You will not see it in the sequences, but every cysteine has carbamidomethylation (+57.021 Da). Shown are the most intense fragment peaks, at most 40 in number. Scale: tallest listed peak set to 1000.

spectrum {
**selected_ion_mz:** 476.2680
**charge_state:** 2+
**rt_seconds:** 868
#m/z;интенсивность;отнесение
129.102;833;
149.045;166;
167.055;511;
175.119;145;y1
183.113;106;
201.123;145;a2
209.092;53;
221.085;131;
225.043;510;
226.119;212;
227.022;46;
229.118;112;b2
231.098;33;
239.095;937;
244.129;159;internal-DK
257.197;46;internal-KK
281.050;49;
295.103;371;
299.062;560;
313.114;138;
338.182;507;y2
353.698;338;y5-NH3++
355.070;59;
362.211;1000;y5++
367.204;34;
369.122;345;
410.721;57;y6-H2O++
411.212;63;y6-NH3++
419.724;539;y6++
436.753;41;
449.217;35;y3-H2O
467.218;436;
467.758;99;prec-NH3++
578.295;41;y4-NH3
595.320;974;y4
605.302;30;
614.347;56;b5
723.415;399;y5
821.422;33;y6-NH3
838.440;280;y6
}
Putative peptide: LDKKQ(+0.98)YR (toss-up, 40%); alternatively DLKKQ(+0.98)YR (long shot, 30%)

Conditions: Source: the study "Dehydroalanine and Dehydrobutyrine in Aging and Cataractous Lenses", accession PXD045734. The sample was obtained from Homo sapiens. Recorded for this sample: material: lens fiber cells; extract: urea-insoluble fraction; lens region: outer nucleus. The peptides come from proteins digested with trypsin. How were the spectra acquired? On Q Exactive, using HCD.